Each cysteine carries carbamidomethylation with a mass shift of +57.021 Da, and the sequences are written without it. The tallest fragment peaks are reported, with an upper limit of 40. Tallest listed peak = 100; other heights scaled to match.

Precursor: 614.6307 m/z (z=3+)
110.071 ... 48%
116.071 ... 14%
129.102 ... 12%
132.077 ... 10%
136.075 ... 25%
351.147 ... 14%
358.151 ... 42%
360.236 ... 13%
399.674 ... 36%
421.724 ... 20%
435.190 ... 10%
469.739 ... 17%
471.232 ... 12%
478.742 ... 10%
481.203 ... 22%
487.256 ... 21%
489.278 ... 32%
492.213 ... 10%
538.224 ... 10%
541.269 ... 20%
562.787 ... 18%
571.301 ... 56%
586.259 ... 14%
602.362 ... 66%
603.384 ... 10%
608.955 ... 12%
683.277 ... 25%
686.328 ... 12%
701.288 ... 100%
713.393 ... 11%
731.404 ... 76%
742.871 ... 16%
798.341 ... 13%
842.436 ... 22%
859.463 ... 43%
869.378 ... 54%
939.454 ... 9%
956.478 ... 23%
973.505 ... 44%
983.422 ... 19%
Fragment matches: 701.29 [b6] | 731.40 [y6] | 602.36 [y5] | 571.30 [y10²⁺] | 869.38 [b8] | 110.07 [Imm-H] | 973.51 [y8] | 859.46 [y7] | 358.15 [b3] | 399.67 [b7²⁺] | 489.28 [y4] | 136.08 [Imm-Y] | 683.28 [b6-H2O] | 956.48 [y8-NH3] | 481.20 [int. HLDD] | 842.44 [y7-NH3] | 487.26 [y8²⁺] | 541.27 [y14³⁺] | 421.72 [y7-NH3²⁺] | 983.42 [b9] | 562.79 [y10-NH3²⁺] | 742.87 [y13²⁺] | 351.15 [b6²⁺] | 586.26 [b5] | 798.34 [b7] | 360.24 [y3] | 129.10 [y1-H2O] | 471.23 [b4] | 608.96 [precursor-NH3³⁺] | 686.33 [y12²⁺] | 713.39 [y6-H2O] | 492.21 [b9²⁺] | 478.74 [y8-NH3²⁺] | 435.19 [b8²⁺]
ID: YGHLDDPANQEIERGK, probability 0.99
Mods: none
Monoisotopic mass: 1840.8704 Da
Mass error: -0.1 ppm
Explained intensity: 93%
Backbone bonds with an ion: 12 of 15
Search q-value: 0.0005
From protein: Aconitate hydratase, mitochondrial (Aco2, Q99KI0)
Position in protein: 71-86
Cleavage: one end was not made by the enzyme
Order not shown by the fragments: Y1-G2, R14-K16

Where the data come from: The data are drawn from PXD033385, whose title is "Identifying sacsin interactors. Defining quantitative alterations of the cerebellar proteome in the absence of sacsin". The study covers Homo sapiens and Mus musculus. Recorded for this sample: strain: C57BL/6; material: cerebellum; genotype: Sacs knockout; extract: whole tissue lysate (8 M urea); method: Orbitrap Exploris 480. Proteins were cut into peptides with trypsin. Method used for fragmentation: HCD.